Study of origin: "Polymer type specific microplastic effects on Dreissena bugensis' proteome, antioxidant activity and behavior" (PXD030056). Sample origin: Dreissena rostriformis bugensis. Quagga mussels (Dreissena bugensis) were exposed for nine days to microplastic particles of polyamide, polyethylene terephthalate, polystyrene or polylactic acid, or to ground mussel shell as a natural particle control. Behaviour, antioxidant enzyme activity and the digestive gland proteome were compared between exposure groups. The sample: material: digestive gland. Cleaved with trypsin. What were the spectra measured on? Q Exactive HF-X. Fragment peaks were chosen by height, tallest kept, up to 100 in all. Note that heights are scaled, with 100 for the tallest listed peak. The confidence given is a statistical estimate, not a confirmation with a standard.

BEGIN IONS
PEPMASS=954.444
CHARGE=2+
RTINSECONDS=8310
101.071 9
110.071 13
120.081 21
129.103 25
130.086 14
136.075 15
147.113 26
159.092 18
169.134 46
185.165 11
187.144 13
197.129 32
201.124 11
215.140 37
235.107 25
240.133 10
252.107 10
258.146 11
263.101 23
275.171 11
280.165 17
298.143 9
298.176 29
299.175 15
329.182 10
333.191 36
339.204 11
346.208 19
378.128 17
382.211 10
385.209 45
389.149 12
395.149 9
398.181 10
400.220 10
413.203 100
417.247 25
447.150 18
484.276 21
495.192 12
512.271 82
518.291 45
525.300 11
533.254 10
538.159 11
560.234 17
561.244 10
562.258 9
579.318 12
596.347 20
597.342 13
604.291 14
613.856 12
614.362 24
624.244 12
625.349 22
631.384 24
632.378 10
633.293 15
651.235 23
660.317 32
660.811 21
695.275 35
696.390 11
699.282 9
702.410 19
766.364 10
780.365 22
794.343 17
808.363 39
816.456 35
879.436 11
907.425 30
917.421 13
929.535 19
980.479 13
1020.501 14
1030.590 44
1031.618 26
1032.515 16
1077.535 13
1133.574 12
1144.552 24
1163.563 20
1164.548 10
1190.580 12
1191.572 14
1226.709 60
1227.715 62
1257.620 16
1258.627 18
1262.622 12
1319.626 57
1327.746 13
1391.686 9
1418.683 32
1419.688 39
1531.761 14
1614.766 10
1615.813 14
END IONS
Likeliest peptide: DFDC[Carbamidomethyl]LIINHFANDWK (99%)
Modified residues: carbamidomethylation on C4
Elemental formula: C87H122N22O25S
Monoisotopic mass: 1906.8672 Da
Intensity explained: 17%
Bonds covered: 11 of 14
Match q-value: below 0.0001
Source protein: Uncharacterized protein (DPMN_113168, A0A9D4KHY8)
Neutral mass: 1906.873 Da
Order taken from the database: D1-F2, I7-N8, N12-D13
Annotated peaks:
147.113  y1
333.191  y2
562.258  y4
633.293  y5
780.365  y6
917.421  y7
1144.552  y9
1257.620  y10
263.101  b2
378.128  b3
538.159  b4
651.235  b5
129.103  y1-H2O
130.086  y1-NH3
235.107  a2
110.071  immonium H
120.081  immonium F
159.092  immonium W
1258.627  y10 13C